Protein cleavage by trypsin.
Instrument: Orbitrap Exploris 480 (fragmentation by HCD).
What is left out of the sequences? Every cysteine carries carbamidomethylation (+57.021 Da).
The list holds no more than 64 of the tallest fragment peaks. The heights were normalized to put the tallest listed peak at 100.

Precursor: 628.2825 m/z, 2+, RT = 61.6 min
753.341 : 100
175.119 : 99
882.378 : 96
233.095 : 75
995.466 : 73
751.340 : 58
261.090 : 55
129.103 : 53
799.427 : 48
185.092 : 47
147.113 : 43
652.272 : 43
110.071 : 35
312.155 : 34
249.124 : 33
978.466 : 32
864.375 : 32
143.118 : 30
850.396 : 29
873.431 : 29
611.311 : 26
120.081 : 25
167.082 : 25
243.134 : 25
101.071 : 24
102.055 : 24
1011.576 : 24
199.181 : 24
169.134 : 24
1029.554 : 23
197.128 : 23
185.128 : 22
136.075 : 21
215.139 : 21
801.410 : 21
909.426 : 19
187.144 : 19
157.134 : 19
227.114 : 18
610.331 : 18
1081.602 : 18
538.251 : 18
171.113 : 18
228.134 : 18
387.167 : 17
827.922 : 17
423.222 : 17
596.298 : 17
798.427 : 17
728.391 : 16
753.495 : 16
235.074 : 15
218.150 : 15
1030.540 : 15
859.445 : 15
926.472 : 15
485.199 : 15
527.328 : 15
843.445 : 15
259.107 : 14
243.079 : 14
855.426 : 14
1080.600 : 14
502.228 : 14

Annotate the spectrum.
147.113 y1, 423.222 y3, 538.251 y4, 753.341 y6, 882.378 y7, 995.466 y8, 261.090 b2, 129.103 y1-H2O, 864.375 y7-H2O, 243.079 b2-H2O, 102.055 a1, 233.095 a2, 101.071 immonium Q, 120.081 immonium F

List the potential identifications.
1. EMIESQDFEK - 99%
Likely also present: SREELIAPALR, 2+, precursor 627.86. Ions: 175.119 y1, 502.228 b4, 527.328 y5, 728.391 b6, 753.495 y7, 799.427 b7, 1011.576 y9, 1080.600 b10